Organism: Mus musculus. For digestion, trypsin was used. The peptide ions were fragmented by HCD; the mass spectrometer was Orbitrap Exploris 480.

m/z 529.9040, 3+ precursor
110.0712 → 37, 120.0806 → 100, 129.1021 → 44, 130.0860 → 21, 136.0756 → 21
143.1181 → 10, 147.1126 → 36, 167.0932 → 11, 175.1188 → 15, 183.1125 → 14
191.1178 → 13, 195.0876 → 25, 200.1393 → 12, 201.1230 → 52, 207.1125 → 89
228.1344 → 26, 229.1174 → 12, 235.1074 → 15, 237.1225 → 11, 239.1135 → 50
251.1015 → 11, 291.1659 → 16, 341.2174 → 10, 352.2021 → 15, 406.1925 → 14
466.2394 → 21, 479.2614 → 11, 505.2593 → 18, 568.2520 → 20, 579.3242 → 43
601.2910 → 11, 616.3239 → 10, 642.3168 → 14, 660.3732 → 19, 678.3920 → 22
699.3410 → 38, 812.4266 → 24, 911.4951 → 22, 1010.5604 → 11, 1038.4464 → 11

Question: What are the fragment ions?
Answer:
110.07	H immonium
120.08	F immonium
129.10	y1-H2O
130.09	y1-NH3
147.11	y1
200.14	y2-H2O
201.12	y2-NH3
207.11	a2
235.11	b2
479.26	y4
568.25	y9 2+
616.32	y5
1038.45	y8

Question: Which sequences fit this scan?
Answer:
1. SFFAPDC[Carbamidomethyl]FHFNAK (confidence 0.99)

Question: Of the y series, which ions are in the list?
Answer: y1, y4, y5, y8 and y9.

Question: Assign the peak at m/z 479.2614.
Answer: What appears at m/z 479.2614 is y4, namely the last 4 residues (FNAK), charge 1+.